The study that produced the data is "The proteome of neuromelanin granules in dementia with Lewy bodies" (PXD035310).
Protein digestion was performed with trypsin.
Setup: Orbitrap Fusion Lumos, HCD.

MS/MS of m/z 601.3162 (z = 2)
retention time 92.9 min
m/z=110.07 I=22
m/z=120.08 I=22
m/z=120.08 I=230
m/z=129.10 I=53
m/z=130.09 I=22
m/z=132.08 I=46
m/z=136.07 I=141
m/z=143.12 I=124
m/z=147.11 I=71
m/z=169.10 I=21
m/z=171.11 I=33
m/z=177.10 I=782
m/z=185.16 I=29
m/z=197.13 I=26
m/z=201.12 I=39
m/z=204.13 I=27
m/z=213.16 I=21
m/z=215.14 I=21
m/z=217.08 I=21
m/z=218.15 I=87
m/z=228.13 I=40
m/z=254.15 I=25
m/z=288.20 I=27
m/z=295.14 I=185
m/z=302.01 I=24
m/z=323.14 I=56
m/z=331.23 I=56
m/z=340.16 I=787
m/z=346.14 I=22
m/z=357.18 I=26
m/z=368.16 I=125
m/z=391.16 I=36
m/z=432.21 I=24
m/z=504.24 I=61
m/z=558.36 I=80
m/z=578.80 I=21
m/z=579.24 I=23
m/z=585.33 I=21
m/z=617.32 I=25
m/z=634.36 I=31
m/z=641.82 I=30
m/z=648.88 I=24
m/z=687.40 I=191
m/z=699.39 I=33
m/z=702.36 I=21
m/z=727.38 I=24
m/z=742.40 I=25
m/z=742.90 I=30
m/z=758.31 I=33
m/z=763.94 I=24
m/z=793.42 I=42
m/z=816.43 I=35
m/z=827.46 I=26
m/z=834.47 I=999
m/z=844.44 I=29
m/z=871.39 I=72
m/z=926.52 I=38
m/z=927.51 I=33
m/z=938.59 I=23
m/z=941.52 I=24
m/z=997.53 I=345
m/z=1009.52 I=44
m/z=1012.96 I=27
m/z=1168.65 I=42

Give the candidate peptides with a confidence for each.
{"[Carbamidomethyl]-FYFENLLAK": 0.85}

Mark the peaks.
834.47	y7
340.16	a2
177.10	a1
997.53	y8
120.08	Imm-F
687.40	y6
136.07	Imm-Y
368.16	b2
218.15	y2
558.36	y5
871.39	b6
147.11	y1
504.24	FENL internal
331.23	y3
129.10	y1-H2O
228.13	NL internal
201.12	y2-NH3
391.16	FEN internal
758.31	b5
357.18	ENL internal
130.09	y1-NH3

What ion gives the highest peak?
The peak at m/z 834.47 is assigned to y7, which represents the last 7 residues (FENLLAK), charge 1+.

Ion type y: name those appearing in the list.
y1, y2, y3, y5, y6, y7 and y8.

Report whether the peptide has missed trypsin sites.
Zero missed sites.

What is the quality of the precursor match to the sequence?
Taking 601.3162 as the calculated m/z, the error equals -0.1 ppm.